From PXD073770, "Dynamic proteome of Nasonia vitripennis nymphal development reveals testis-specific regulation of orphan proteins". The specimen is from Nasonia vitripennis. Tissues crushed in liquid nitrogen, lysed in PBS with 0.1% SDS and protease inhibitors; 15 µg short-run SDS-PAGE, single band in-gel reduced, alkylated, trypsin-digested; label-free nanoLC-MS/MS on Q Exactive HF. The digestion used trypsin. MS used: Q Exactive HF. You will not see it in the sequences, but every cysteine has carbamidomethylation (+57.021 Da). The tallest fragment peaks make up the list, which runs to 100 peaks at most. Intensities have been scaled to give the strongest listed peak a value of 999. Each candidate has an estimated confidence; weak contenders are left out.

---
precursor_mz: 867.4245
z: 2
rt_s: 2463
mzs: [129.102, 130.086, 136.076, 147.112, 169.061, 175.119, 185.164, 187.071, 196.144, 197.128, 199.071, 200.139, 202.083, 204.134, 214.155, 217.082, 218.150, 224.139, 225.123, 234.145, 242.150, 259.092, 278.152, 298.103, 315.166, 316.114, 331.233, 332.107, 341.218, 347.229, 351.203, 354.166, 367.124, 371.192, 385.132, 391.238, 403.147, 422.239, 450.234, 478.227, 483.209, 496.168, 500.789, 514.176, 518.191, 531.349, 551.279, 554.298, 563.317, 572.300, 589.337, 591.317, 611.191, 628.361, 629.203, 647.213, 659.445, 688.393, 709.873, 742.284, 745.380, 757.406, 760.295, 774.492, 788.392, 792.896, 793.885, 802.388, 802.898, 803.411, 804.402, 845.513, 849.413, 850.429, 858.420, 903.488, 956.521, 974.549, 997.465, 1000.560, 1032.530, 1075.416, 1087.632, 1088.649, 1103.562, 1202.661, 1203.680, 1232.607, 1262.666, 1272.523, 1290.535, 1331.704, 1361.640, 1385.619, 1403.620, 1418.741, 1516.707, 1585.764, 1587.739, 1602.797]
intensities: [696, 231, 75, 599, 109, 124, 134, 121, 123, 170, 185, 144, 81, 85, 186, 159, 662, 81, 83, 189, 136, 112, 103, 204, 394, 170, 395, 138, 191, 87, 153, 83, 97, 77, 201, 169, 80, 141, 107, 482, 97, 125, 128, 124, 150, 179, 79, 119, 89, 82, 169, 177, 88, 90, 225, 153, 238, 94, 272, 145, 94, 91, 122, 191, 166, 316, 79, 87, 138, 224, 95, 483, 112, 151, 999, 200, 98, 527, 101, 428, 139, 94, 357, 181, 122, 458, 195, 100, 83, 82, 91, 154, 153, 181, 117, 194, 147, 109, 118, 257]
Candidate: EGESEDLEADKSIIAK (very strong, 99%)
Formula: C72H120N18O31; Precursor mass error: -1.3 ppm
Annotation: 129.102: y1-H2O, 130.086: y1-NH3, 147.112: y1, 169.061: b2-H2O, 187.071: b2, 199.071: int(ES-H2O), 200.139: y2-H2O, 217.082: int(ES), 218.150: y2, 298.103: b3-H2O, 315.166: int(ADK), 316.114: b3, 331.233: y3, 332.107: int(SED), 385.132: b4-H2O, 403.147: b4, 514.176: b5-H2O, 531.349: y5, 629.203: b6-H2O, 647.213: b6, 659.445: y6, 709.873: y13++, 742.284: b7-H2O, 760.295: b7, 802.898: y15++, 845.513: y8, 858.420: parent-H2O++, 974.549: y9, 1075.416: b10, 1087.632: y10, 1202.661: y11, 1272.523: b12-H2O, 1290.535: b12, 1331.704: y12, 1385.619: b13-H2O, 1403.620: b13, 1418.741: y13, 1516.707: b14, 1587.739: b15